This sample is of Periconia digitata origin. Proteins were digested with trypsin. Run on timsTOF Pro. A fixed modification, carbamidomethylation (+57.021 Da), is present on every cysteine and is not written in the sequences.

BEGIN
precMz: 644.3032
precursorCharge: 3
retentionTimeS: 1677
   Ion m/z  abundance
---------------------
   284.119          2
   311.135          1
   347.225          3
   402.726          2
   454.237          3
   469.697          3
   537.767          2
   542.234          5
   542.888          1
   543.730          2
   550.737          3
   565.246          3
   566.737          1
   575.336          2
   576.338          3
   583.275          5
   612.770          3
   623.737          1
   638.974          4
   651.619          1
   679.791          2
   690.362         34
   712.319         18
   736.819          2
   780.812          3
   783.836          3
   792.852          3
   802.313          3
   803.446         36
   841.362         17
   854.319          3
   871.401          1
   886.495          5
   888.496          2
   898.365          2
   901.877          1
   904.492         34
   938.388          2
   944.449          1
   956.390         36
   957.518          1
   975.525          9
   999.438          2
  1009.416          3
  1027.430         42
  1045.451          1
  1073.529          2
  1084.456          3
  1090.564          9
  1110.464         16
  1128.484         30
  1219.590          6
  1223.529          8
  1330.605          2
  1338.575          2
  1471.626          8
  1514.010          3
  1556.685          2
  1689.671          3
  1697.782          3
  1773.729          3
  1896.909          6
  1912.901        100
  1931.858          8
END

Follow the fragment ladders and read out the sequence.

Precursor: m/z 644.3032; charge: 3+; neutral mass: 1929.888 Da.

The y series is read from the C-terminus and starts from water plus a proton (19.018):
y ion 347.225: +328.207 = an unassigned stretch
y ion 575.336: +228.111 = a mass that would fit D + L/I, or E + V, or M + P
y ion 690.362: +115.026 = D
y ion 803.446: +113.084 = L/I
y ion 904.492: +101.046 = T
y ion 975.525: +71.033 = A
y ion 1090.564: +115.039 = D
y ion 1219.590: +129.026 = E
Beyond the last y ion, up to the whole peptide (MH+): 711.31 = an unassigned stretch

The b ladder begins at 1.007 (a proton) and is read from the N-terminus:
b ion 454.237: +453.230 = an unassigned stretch
b ion 583.275: +129.038 = E
b ion 712.319: +129.044 = E
b ion 841.362: +129.043 = E
b ion 956.390: +115.028 = D
b ion 1027.430: +71.040 = A
b ion 1128.484: +101.054 = T
b ion 1471.626: +343.142 = an unassigned stretch
b ion 1697.782: +226.156 = a mass that would fit L/I + L/I
How far from the last b ion to MH+ minus water? 215.10 = a mass that would fit N + T, or Q + S

The complement of y 575.336 lies 115.06 from b 1471.626: D
The complement of y 347.225 lies 113.05 from b 1471.626: L/I
The complement of y 347.225 lies 113.10 from b 1697.782: L/I

These steps get as far as [453.230]EEEDATLDDLL[215.10], leaving the gaps open. L stands for leucine or isoleucine, which have the same mass.

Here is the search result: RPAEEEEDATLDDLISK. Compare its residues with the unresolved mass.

Gap 453.230 -> RPAE (453.234)
Gap 215.10 -> SK (215.127)
Whole peptide: calculated 1929.917 Da, measured 1929.888.

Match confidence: 0.99
Peaks accounted for:
- y3, 347.225
- b4, 454.237
- b8-H2O(2+), 469.697
- y5, 575.336
- b5, 583.275
- b11-NH3(2+), 612.770
- y6, 690.362
- b6, 712.319
- b14-H2O(2+), 783.836
- b14(2+), 792.852
- y7, 803.446
- b7, 841.362
- y8-H2O, 886.495
- y8, 904.492
- b8-H2O, 938.388
- b8, 956.390
- y9-H2O, 957.518
- y9, 975.525
- b9-H2O, 1009.416
- b9, 1027.430
- y10-NH3, 1073.529
- y10, 1090.564
- b10-H2O, 1110.464
- b10, 1128.484
- y11, 1219.590
- b11-H2O, 1223.529
- y12-H2O, 1330.605
- b12-H2O, 1338.575
- b13, 1471.626
- b15, 1697.782